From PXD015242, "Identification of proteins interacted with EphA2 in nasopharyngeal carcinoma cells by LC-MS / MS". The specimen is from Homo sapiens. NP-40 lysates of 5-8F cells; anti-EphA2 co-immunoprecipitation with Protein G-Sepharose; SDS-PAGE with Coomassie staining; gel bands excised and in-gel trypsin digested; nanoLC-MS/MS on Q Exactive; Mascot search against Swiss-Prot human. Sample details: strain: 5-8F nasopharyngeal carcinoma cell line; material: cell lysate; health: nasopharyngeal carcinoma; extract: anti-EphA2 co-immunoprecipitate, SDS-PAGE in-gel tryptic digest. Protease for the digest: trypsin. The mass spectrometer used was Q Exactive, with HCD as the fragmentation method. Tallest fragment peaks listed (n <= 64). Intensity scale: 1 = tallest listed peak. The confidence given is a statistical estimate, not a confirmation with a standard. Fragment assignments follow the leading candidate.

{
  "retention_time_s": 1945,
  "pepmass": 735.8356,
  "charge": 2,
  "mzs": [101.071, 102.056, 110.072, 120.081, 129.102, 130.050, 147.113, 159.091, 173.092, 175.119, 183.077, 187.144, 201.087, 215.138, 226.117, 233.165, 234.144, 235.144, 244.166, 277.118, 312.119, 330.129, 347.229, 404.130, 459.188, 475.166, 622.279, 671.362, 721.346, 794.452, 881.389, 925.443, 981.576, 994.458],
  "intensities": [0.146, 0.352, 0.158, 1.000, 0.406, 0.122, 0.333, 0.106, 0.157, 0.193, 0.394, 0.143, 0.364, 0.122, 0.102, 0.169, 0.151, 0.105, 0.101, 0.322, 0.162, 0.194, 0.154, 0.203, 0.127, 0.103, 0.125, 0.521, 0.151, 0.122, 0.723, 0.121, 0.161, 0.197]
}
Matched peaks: 102.056 a1, 120.081 imm F, 129.102 y1-H2O, 147.113 y1, 173.092 a2, 183.077 b2-H2O, 201.087 b2, 234.144 y2, 277.118 int(EF), 312.119 b3-H2O, 330.129 b3, 347.229 y3, 459.188 b4-H2O, 622.279 y5, 721.346 y6, 881.389 y7, 994.458 y8
Rank 1: EAEFIC[Carbamidomethyl]VC[Carbamidomethyl]DISK
Reliability: 0.99
Runners-up: nothing close
Modifications: carbamidomethylation on C6 and carbamidomethylation on C8 | Theoretical neutral mass: 1469.6531 Da | Precursor mass error: +2.4 ppm | Explained intensity: 66% | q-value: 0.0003 | Protein: Meiosis regulator and mRNA stability factor 1 (MARF1, Q9Y4F3) | Taxon: Homo sapiens | Observed mass: 1469.657 Da | Residues the ladder does not order: E1-A2, C8-D9